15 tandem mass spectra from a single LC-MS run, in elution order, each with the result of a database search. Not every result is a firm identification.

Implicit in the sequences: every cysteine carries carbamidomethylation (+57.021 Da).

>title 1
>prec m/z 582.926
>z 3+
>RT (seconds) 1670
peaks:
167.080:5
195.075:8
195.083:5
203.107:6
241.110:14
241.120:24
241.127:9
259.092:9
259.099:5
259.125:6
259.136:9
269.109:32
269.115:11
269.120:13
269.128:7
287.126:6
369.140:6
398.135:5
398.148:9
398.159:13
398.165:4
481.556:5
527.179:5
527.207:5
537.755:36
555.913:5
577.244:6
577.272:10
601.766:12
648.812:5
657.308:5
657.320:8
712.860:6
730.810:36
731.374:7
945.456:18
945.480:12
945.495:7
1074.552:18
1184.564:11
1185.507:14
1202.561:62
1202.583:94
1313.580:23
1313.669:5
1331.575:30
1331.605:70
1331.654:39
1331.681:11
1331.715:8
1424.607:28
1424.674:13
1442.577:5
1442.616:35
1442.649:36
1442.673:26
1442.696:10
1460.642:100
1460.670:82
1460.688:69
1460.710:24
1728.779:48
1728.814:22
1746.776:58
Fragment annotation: 945.48 y7; 1202.58 y9; 1460.67 y11; 287.13 b2; 1184.56 y9-H2O; 657.31 y10-H2O++; 1442.65 y11-H2O; 269.12 b2-H2O; 398.16 b3-H2O; 527.21 b4-H2O
Best hit: (+28.03)-EEEEQEEQEVERR, probability 25%

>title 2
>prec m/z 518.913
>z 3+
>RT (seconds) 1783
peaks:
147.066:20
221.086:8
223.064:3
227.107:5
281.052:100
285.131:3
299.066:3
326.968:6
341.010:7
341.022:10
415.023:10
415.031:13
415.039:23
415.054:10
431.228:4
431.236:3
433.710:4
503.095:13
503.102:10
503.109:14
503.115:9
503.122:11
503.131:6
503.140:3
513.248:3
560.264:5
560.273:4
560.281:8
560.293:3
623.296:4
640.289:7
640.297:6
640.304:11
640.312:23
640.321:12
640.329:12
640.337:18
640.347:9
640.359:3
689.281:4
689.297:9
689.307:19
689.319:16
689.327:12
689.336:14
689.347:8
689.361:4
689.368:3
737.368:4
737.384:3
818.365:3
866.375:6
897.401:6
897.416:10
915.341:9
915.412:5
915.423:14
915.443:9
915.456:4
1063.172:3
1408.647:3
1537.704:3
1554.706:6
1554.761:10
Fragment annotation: 431.24 y3; 560.28 y4; 689.32 y5; 818.37 y6; 915.41 y7; 285.13 b2; 640.32 b6; 737.37 b7; 433.71 b8++; 1408.65 b12; 897.40 y7-H2O; 623.30 b6-NH3; 513.25 prec-NH3+++
Best hit: FHLAGNPEEEQRQ, probability 90%
Bonds covered: 7 of 12

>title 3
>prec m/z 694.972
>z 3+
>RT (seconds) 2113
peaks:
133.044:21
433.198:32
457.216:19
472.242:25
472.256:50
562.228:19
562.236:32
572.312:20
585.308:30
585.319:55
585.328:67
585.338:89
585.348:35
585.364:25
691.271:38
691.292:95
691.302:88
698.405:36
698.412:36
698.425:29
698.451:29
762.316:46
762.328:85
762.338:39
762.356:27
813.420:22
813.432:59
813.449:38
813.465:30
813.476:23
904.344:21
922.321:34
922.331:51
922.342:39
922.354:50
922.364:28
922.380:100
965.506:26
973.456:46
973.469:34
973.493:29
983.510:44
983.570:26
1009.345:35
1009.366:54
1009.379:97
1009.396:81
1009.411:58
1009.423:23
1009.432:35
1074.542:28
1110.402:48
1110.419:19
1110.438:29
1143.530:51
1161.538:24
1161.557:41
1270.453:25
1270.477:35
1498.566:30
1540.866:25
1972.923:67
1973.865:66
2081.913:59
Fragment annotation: 433.20 y3; 562.24 y4; 691.29 y5; 762.33 y6; 922.35 y7; 1009.40 y8; 1110.44 y9; 1270.48 y10; 1498.57 y12; 472.26 b4; 585.34 b5; 698.43 b6; 813.45 b7; 973.47 b8; 1074.54 b9; 1161.56 b10; 904.34 y7-H2O; 1143.53 b10-H2O; 133.04 immonium C(cam)
Best hit: RESVILDCTSCAEEEER, probability 99%
Bonds covered: 11 of 16

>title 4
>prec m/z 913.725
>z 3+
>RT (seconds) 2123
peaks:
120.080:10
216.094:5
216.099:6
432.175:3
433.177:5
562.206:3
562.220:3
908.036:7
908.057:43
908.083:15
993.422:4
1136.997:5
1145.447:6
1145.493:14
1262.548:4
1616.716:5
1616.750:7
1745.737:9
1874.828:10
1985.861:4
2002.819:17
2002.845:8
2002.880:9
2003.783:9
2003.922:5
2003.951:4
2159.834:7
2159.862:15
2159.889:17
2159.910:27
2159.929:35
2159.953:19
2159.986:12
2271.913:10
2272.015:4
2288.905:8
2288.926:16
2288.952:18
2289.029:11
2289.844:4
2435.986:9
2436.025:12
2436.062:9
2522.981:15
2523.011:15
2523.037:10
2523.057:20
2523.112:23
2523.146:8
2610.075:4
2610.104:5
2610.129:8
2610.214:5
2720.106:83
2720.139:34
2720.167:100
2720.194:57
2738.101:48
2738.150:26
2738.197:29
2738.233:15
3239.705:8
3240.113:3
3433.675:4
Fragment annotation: 1616.72 y12; 1745.74 y13; 1874.83 y14; 1985.86 y15-H2O; 993.42 y15-H2O++; 2003.78 b16-H2O; 908.06 prec-NH3+++; 120.08 immonium F
Best hit: (+28.03)-QSSFEEEEEQQQEQEQEEERR, probability 40%

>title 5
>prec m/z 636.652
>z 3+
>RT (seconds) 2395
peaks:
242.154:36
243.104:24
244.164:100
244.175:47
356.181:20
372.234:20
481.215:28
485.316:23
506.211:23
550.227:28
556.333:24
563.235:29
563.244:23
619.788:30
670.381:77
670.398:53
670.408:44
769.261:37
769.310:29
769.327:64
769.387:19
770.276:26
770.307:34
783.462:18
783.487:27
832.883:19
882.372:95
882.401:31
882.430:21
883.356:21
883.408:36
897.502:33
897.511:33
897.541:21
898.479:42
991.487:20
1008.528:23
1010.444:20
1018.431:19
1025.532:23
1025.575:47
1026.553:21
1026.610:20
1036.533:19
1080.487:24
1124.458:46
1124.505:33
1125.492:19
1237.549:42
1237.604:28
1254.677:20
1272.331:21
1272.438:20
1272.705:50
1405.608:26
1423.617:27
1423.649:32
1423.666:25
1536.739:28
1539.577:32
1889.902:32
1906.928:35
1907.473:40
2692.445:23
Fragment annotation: 244.16 y2; 485.32 y4; 670.38 y6; 783.46 y7; 897.51 y8; 1026.55 y9; 481.22 b4; 769.31 b6; 882.40 b7; 506.21 b8++; 1125.49 b9; 563.24 b9++; 619.79 b10++; 1423.65 b12; 1536.74 b13; 832.88 b14++; 1405.61 b12-H2O
Best hit: HQSQCQLQ(+0.98)NLNALQPK, probability 75% / HQSQCQLQN(+0.98)LNALQPK, probability 15% / HQSQCQLQNLNALQPK with an M+1 precursor, probability 10%

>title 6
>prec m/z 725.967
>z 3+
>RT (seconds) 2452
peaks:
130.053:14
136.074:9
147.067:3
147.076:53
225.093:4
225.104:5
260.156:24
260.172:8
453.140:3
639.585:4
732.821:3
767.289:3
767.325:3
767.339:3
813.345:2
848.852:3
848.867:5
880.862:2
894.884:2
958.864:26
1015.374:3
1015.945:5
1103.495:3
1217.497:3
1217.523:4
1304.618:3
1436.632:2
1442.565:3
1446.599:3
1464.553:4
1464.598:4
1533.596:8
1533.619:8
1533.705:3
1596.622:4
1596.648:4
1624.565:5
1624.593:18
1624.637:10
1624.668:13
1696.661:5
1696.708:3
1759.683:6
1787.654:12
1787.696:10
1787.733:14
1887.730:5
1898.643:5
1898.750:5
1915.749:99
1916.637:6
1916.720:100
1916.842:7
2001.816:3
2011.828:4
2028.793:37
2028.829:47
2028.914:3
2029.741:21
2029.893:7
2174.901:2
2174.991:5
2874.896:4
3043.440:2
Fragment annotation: 147.08 y1; 260.16 y2; 1103.50 b10; 1217.52 b11; 1464.60 b13; 1624.64 b14; 1787.70 b15; 1916.72 b16; 958.86 b16++; 1446.60 b13-H2O; 1898.75 b16-H2O; 2011.83 b17-H2O; 1596.62 a14; 1759.68 a15; 453.14 int CYE; 136.07 immonium Y
Best hit: SHSGYGTHYLNSCCYELQ, probability 85%
Bonds covered: 7 of 17

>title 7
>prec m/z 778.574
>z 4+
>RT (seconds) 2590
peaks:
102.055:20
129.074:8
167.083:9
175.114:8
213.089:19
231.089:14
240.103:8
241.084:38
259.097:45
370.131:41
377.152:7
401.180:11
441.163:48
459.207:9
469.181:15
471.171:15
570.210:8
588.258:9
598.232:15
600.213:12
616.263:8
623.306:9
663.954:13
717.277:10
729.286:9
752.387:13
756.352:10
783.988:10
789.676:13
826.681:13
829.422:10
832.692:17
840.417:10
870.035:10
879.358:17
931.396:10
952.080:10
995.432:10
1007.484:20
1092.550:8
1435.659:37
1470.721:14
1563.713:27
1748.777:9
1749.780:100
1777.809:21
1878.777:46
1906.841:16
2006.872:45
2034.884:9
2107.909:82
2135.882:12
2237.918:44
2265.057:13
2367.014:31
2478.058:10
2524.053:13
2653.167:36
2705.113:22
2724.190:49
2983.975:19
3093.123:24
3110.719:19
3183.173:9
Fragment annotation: none made
Best hit: unassigned

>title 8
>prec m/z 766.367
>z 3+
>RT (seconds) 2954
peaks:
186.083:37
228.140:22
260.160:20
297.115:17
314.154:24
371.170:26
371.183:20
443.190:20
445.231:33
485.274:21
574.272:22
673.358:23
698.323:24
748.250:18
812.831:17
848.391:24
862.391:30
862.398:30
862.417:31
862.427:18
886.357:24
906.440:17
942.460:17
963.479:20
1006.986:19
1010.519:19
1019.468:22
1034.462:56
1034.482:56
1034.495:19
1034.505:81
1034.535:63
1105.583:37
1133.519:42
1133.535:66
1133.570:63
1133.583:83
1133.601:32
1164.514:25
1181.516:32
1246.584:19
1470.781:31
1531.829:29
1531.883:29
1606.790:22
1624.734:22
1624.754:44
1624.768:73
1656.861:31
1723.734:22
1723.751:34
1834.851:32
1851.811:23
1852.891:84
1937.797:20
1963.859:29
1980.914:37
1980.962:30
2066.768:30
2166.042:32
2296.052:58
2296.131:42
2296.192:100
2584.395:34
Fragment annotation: 260.16 y2; 574.27 y5; 673.36 y6; 1164.51 y10; 963.48 b9; 1034.51 b10; 1133.57 b11; 698.32 b13++; 1624.73 b15; 862.40 b16++; 1980.91 b18; 1019.47 b19++; 1834.85 b17-H2O; 1963.86 b18-NH3; 443.19 int EQGQ
Best hit: VQVVNHNGDAVFDDNVEQGQL, probability 90%
Bonds covered: 8 of 20

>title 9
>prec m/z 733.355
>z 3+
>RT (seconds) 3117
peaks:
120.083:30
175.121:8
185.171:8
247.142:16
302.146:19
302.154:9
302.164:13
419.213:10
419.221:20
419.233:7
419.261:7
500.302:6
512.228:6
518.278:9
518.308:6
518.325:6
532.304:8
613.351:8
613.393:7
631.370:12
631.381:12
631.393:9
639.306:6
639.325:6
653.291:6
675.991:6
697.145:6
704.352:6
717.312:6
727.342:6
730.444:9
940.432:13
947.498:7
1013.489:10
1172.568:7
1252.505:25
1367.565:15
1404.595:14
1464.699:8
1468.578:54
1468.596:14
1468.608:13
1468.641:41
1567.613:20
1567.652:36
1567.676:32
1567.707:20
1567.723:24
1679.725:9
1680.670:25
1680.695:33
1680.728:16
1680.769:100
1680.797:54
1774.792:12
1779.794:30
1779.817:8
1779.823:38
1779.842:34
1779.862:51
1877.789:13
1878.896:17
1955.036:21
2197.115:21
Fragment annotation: 512.23 y4; 1252.51 y11; 1367.57 y12; 1468.60 y13; 1567.65 y14; 1680.73 y15; 1779.82 y16; 1878.90 y17; 1013.49 y18++; 675.99 y18+++; 419.23 b4; 631.38 b6; 730.44 b7; 1404.60 y13-CH4SO; 302.15 b3-H2O; 727.34 prec-H2O+++; 120.08 immonium F
Best hit: ATFVVLVTDGNGHVEM(+15.99)VCPH, probability 75%

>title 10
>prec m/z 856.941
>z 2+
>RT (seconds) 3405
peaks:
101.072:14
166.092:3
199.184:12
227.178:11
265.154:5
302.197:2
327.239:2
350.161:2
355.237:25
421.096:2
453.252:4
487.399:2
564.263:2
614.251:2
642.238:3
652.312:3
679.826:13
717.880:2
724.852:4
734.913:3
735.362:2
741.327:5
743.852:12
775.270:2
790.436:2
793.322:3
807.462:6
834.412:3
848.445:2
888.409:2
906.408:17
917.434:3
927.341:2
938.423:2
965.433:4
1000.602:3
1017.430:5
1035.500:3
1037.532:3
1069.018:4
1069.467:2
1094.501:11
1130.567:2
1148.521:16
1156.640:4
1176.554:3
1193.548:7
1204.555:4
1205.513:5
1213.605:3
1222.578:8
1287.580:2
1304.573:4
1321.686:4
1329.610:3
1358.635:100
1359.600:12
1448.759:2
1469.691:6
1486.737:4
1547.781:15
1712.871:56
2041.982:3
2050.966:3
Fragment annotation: 265.15 y2; 906.41 y7; 1148.52 y9; 1358.64 y11; 679.83 y11++; 743.85 y12++; 227.18 b2; 355.24 b3; 807.46 b7; 724.85 b12++; 1547.78 b13; 1017.43 y8-NH3; 1469.69 y12-NH3; 790.44 b7-NH3; 199.18 a2; 327.24 a3; 1712.87 prec; 101.07 immonium Q
Best hit: LLQPINQPDHYEVF, probability 75%

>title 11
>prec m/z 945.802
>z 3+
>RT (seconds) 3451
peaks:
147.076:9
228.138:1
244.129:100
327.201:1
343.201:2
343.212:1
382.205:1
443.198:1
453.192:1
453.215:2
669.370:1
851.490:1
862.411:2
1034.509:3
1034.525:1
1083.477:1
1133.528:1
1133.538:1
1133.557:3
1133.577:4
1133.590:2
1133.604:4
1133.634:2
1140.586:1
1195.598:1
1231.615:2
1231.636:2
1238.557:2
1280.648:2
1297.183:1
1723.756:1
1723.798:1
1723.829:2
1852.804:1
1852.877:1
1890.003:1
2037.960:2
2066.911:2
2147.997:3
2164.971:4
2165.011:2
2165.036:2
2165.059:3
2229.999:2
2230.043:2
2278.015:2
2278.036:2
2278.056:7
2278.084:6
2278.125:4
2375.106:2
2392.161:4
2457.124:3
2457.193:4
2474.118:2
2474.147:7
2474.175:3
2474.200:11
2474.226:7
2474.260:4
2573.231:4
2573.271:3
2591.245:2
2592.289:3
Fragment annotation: 147.08 y1; 244.13 y2; 343.20 y3; 228.14 b2; 327.20 b3; 1034.51 b10; 1133.58 b11; 1280.65 b12; 1723.80 b16; 862.41 b16++; 1852.88 b17; 2037.96 b19; 1083.48 b20++; 2392.16 b22; 2592.29 b24; 2278.08 y21-H2O; 2591.25 y24-NH3; 2148.00 b20-H2O; 2375.11 b22-NH3
Best hit: VQVVNHNGDAVFDDNVEQGQLLTVPQ, probability 99%
Bonds covered: 13 of 25

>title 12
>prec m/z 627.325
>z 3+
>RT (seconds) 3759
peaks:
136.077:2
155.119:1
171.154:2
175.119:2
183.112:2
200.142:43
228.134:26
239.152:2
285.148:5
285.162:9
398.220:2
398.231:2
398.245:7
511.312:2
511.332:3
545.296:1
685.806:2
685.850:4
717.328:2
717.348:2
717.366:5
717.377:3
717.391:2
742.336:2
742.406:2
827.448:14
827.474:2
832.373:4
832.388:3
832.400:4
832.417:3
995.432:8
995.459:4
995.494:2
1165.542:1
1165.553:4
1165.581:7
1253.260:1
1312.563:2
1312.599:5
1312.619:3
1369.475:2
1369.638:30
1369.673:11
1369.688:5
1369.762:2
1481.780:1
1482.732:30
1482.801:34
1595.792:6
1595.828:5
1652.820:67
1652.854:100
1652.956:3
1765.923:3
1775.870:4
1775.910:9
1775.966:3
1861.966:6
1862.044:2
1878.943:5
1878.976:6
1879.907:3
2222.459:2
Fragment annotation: 175.12 y1; 717.37 y6; 832.39 y7; 995.46 y8; 1165.55 y10; 1312.62 y11; 1369.64 y12; 1482.73 y13; 1595.83 y14; 1652.85 y15; 1765.92 y16; 228.13 b2; 398.25 b4; 511.33 b5; 200.14 a2; 136.08 immonium Y
Best hit: NLGLLGFGLYN(+0.98)GQDNKR, probability 98%
Bonds covered: 11 of 16

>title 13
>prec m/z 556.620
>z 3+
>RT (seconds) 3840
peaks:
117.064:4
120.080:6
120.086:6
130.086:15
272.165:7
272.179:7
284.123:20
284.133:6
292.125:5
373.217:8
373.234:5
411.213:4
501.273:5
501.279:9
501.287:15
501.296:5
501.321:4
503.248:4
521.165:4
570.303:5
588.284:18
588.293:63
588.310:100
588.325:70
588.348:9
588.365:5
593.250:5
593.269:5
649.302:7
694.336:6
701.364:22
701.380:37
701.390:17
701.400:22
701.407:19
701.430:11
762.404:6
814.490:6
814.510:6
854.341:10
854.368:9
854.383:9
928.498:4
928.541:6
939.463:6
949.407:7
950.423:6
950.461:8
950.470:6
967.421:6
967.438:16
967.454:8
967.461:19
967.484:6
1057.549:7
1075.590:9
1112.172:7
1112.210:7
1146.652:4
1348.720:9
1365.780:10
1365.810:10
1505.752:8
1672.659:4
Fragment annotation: 373.22 y3; 501.28 y4; 588.31 y5; 701.39 y6; 1075.59 y9; 593.25 b6; 854.37 b8; 967.45 b9; 570.30 y5-H2O; 284.12 b3-H2O; 950.42 b9-NH3; 939.46 a9; 120.08 immonium F
Best hit: (+28.03)-GSEGYAFNLLSQTPR, probability 40%

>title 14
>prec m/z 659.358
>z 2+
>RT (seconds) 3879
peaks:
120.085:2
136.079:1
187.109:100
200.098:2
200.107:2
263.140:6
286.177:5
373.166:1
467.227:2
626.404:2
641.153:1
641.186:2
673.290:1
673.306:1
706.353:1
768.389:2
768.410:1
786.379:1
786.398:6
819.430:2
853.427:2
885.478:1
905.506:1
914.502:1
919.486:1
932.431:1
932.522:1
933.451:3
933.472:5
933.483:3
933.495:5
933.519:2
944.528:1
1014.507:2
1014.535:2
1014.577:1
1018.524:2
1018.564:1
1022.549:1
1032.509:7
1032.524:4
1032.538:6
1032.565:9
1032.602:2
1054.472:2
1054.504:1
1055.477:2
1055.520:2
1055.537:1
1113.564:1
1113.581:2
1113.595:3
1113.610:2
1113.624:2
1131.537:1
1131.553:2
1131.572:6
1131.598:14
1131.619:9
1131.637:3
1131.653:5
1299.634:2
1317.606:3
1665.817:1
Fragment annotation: 187.11 y2; 286.18 y3; 673.31 b7; 786.40 b8; 933.47 b9; 1032.54 b10; 1131.60 b11; 768.39 b8-H2O; 1014.54 b10-H2O; 1113.60 b11-H2O
Best hit: AQLSTGDIFVVPA, probability 40% / AQLSTGDLFVVPA, probability 40%
I/L variants: identical fragment masses.

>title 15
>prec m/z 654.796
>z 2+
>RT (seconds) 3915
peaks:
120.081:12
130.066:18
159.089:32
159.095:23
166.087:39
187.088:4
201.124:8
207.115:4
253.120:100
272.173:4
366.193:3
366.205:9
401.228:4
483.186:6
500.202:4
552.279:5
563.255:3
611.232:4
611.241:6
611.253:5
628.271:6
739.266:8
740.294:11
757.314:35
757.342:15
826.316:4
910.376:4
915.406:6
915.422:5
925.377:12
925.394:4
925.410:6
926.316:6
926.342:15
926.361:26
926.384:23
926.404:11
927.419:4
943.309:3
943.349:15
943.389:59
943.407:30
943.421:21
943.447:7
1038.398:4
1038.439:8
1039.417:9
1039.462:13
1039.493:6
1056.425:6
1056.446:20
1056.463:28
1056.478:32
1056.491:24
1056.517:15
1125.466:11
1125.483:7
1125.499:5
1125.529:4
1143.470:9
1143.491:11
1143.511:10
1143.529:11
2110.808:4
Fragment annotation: 166.09 y1; 253.12 y2; 366.21 y3; 552.28 y4; 628.27 b7; 757.31 b8; 943.39 b9; 1056.48 b10; 1143.51 b11; 483.19 b5-NH3; 611.24 b7-NH3; 740.29 b8-NH3; 925.38 b9-H2O; 926.36 b9-NH3; 1039.46 b10-NH3; 1125.50 b11-H2O; 201.12 int IS; 120.08 immonium F
Best hit: QAGNEGAEWISF, probability 99%
Bonds covered: 5 of 11

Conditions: The sample material stems from Gossypium hirsutum. Conditions of this sample: material: cottonseed meal protein isolate; treatment: gossypol removal (phosphoric acid in ethanol). Protease for the digest: trypsin. Analysis was carried out on TripleTOF 6600.